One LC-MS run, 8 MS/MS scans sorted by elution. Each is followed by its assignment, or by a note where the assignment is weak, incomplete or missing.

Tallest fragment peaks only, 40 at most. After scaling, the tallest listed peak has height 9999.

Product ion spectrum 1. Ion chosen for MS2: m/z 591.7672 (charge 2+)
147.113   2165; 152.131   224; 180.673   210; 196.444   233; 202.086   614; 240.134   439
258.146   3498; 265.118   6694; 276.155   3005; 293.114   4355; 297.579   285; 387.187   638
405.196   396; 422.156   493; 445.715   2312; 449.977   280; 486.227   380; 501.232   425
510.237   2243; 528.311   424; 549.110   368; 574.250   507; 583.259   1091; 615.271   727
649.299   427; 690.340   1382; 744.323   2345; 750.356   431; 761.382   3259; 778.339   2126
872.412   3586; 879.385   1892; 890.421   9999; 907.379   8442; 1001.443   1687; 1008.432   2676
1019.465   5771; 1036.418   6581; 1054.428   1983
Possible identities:
  YEEAREEEK, very strong
Marked peaks: 147.113 (y1), 276.155 (y2), 405.196 (y3), 690.340 (y5), 761.382 (y6), 890.421 (y7), 445.715 (y7 2+), 1019.465 (y8), 510.237 (y8 2+), 293.114 (b2), 422.156 (b3), 649.299 (b5), 778.339 (b6), 907.379 (b7), 1036.418 (b8), 258.146 (y2-H2O), 387.187 (y3-H2O), 872.412 (y7-H2O), 1001.443 (y8-H2O), 501.232 (y8-H2O 2+), 265.118 (a2), 879.385 (a7), 1008.432 (a8), 583.259 (parent-NH3 2+), 486.227 (int. EEAR)

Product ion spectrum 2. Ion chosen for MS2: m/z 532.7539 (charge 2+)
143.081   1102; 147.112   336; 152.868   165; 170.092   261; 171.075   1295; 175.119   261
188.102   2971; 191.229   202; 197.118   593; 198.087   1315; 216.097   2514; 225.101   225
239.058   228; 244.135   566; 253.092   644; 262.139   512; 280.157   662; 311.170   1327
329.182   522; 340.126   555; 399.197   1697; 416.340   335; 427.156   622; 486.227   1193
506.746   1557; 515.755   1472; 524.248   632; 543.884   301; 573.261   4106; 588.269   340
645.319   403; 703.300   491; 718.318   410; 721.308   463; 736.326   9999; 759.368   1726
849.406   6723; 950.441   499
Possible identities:
  NTLYSSHDK, very strong
Marked peaks: 147.112 (y1), 262.139 (y2), 399.197 (y3), 486.227 (y4), 573.261 (y5), 736.326 (y6), 849.406 (y7), 950.441 (y8), 216.097 (b2), 329.182 (b3), 718.318 (y6-H2O), 198.087 (b2-H2O), 311.170 (b3-H2O), 188.102 (a2), 253.092 (int. HD), 340.126 (int. SHD), 427.156 (int. SSHD)

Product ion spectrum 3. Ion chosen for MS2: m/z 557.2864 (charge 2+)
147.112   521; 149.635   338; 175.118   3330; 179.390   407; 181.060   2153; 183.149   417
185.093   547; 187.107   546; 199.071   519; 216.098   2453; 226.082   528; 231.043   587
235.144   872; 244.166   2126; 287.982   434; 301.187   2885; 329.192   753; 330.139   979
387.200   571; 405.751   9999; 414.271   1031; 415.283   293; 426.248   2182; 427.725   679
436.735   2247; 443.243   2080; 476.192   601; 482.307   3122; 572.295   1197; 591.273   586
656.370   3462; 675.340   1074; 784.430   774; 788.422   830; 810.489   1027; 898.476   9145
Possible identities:
  SQNQNQLGPK, very strong
Marked peaks: 147.112 (y1), 244.166 (y2), 301.187 (y3), 414.271 (y4), 656.370 (y6), 784.430 (y7), 898.476 (y8), 216.098 (b2), 330.139 (b3), 199.071 (b2-NH3)

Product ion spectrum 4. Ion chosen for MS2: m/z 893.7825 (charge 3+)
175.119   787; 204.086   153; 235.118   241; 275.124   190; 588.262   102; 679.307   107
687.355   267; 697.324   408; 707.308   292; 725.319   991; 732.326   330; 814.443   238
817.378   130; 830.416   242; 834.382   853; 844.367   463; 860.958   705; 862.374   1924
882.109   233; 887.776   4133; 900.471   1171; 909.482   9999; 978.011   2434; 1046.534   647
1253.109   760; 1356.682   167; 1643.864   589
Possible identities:
  EQTTQHHPPHISSLVVRPSGSNDR, strong
Marked peaks: 175.119 (y1), 732.326 (y7), 687.355 (y13 2+), 860.958 (y16 2+), 909.482 (y17 2+), 978.011 (y18 2+), 1046.534 (y19 2+), 588.262 (b5), 725.319 (b6), 862.374 (b7), 697.324 (b12 2+), 1253.109 (b23 2+), 1356.682 (y13-NH3), 900.471 (y17-H2O 2+), 707.308 (b6-H2O), 844.367 (b7-H2O), 834.382 (a7), 887.776 (parent-H2O 3+), 235.118 (int. HP), 275.124 (int. HH)

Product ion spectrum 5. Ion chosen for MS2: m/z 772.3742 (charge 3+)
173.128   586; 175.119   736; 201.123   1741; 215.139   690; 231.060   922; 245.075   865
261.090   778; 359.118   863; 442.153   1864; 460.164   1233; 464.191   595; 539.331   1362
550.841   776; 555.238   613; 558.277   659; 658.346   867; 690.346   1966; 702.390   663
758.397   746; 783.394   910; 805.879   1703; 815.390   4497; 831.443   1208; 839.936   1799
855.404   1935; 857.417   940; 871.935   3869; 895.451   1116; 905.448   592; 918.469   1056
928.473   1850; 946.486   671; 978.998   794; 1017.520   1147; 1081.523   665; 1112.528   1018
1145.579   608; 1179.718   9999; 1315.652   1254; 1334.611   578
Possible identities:
  DDQTLLSYGLQADHTVHM(+15.99)VR, very strong
Marked peaks: 175.119 (y1), 558.277 (y4), 758.397 (y6), 895.451 (y7), 1081.523 (y9), 690.346 (y12 2+), 815.390 (y14 2+), 871.935 (y15 2+), 928.473 (y16 2+), 978.998 (y17 2+), 231.060 (b2), 359.118 (b3), 460.164 (b4), 946.486 (y8-CH4SO), 1017.520 (y9-CH4SO), 1145.579 (y10-CH4SO), 658.346 (y12-CH4SO 2+), 783.394 (y14-CH4SO 2+), 839.936 (y15-CH4SO 2+), 442.153 (b4-H2O), 555.238 (b5-H2O)

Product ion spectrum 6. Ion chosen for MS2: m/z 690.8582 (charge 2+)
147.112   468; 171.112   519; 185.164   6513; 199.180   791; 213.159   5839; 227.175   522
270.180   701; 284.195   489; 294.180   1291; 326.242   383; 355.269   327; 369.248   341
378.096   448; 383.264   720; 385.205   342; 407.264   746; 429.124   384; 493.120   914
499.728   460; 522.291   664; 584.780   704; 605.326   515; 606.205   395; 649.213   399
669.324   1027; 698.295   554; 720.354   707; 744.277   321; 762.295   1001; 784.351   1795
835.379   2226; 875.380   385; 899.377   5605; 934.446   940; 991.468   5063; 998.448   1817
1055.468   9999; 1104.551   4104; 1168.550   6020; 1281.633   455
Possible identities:
  VLLGVDDM(+15.99)DIFK, weak
  VILGVDDM(+15.99)DIFK, weak
Marked peaks for the first candidate: 147.112 (y1), 294.180 (y2), 407.264 (y3), 522.291 (y4), 669.324 (y5), 784.351 (y6), 899.377 (y7), 998.448 (y8), 499.728 (y8 2+), 1055.468 (y9), 1168.550 (y10), 584.780 (y10 2+), 1281.633 (y11), 213.159 (b2), 326.242 (b3), 383.264 (b4), 605.326 (y5-CH4SO), 720.354 (y6-CH4SO), 835.379 (y7-CH4SO), 934.446 (y8-CH4SO), 991.468 (y9-CH4SO), 1104.551 (y10-CH4SO), 185.164 (a2), 355.269 (a4), 171.112 (int. LG), 199.180 (int. LL-CO), 227.175 (int. LL), 270.180 (int. LGV), 284.195 (int. LLG), 378.096 (int. DDM(+15.99)), 385.205 (int. LGVD), 493.120 (int. DDM(+15.99)D)

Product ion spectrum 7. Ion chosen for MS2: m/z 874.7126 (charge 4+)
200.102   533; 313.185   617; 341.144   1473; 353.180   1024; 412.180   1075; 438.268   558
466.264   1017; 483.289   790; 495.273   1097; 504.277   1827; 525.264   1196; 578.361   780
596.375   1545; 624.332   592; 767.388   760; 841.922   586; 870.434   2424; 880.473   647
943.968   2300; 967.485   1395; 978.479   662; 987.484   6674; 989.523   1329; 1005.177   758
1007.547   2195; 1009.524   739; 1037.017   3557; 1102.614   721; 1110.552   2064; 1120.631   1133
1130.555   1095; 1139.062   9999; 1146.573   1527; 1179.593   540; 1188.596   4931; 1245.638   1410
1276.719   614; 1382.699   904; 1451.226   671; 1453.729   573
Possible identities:
  QAIGLLPENALVGFVSFGTQAHVHELGFSDLTK, very strong
Marked peaks: 767.388 (y7), 880.473 (y8), 1146.573 (y10), 1245.638 (y11), 1382.699 (y12), 1453.729 (y13), 841.922 (y15 2+), 870.434 (y16 2+), 943.968 (y17 2+), 987.484 (y18 2+), 1037.017 (y19 2+), 1110.552 (y20 2+), 1139.062 (y21 2+), 1188.596 (y22 2+), 967.485 (y27 3+), 1005.177 (y28 3+), 200.102 (b2), 313.185 (b3), 483.289 (b5), 596.375 (b6), 1007.547 (b10), 1120.631 (b11), 1276.719 (b13), 978.479 (y18-H2O 2+), 1130.555 (y21-NH3 2+), 1179.593 (y22-H2O 2+), 353.180 (b4-NH3), 466.264 (b5-NH3), 578.361 (b6-H2O), 1102.614 (b11-H2O), 341.144 (int. PEN), 412.180 (int. PENA), 525.264 (int. PENAL), 624.332 (int. PENALV)

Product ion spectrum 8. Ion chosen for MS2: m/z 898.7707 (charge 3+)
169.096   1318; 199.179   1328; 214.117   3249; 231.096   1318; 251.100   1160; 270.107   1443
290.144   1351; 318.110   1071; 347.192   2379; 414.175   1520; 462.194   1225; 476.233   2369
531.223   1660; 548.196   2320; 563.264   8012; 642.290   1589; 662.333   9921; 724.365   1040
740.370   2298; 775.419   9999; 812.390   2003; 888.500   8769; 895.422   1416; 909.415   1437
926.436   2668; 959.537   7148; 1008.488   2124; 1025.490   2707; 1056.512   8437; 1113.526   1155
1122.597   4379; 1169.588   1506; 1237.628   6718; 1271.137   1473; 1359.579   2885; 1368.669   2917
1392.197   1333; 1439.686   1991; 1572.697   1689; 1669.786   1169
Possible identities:
  VNPW(+15.99)NIDAVTEAMDYALIVSEAEK, strong
  VNP(+15.99)WNIDAVTEAMDYALIVSEAEK, very weak
Marked peaks for the first candidate: 347.192 (y3), 476.233 (y4), 563.264 (y5), 662.333 (y6), 775.419 (y7), 888.500 (y8), 959.537 (y9), 1122.597 (y10), 1237.628 (y11), 1368.669 (y12), 1669.786 (y15), 214.117 (b2), 740.370 (b6), 926.436 (b8), 1572.697 (b14), 909.415 (b8-NH3), 231.096 (int. TE), 318.110 (int. AMD), 414.175 (int. NPW(+15.99)), 642.290 (int. PW(+15.99)NID)

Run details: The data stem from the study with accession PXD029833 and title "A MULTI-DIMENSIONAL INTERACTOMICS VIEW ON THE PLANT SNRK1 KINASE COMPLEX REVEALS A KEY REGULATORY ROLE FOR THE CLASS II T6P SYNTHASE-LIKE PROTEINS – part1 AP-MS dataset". Species sampled: Arabidopsis thaliana. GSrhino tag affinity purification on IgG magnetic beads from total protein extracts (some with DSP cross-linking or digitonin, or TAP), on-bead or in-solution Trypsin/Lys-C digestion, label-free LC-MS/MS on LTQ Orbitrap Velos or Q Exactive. Digestion enzyme: trypsin.